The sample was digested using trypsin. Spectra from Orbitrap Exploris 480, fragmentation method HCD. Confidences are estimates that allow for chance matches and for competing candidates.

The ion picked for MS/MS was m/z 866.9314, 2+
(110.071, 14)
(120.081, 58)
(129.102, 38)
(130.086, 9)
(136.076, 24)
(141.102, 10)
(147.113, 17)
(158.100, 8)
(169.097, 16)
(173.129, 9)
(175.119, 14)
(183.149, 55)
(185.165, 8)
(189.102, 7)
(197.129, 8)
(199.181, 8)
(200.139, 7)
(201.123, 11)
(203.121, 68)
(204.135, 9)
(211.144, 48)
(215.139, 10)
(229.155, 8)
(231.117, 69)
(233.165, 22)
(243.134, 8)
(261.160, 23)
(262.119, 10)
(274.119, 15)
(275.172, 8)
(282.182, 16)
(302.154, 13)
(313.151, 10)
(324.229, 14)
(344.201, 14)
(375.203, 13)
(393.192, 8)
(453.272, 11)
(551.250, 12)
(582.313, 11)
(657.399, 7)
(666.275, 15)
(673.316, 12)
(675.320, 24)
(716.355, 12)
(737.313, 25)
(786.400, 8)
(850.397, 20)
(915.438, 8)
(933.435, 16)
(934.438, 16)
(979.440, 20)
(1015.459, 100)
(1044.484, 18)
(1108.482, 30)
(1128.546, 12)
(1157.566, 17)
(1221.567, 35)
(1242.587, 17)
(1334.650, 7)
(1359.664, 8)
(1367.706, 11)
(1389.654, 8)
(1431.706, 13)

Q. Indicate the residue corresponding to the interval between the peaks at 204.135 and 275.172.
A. The difference is 71.037, which corresponds to alanine (A), residue mass 71.037.

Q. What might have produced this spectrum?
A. MVAPIIEELADEM[Oxidation]AGK, 99%

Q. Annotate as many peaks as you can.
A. y1 = 147.113 | y2 = 204.135 | y3 = 275.172 | y5 = 551.250 | y6 = 666.275 | y7 = 737.313 | y8 = 850.397 | y9 = 979.440 | y10 = 1108.482 | y11 = 1221.567 | y12 = 1334.650 | y13 = 1431.706 | y13++ = 716.355 | b2 = 231.117 | b3 = 302.154 | y1-H2O = 129.102 | y1-NH3 = 130.086 | y7-CH4SO = 673.316 | y8-CH4SO = 786.400 | y9-CH4SO = 915.438 | y10-CH4SO = 1044.484 | y11-CH4SO = 1157.566 | y13-CH4SO = 1367.706 | a2 = 203.121 | int API = 282.182 | int PII = 324.229 | int PIIE = 453.272 | int PIIEE = 582.313

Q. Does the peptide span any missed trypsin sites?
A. None were missed.

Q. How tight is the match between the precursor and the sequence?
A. Expected m/z 866.9284; deviation +3.4 ppm.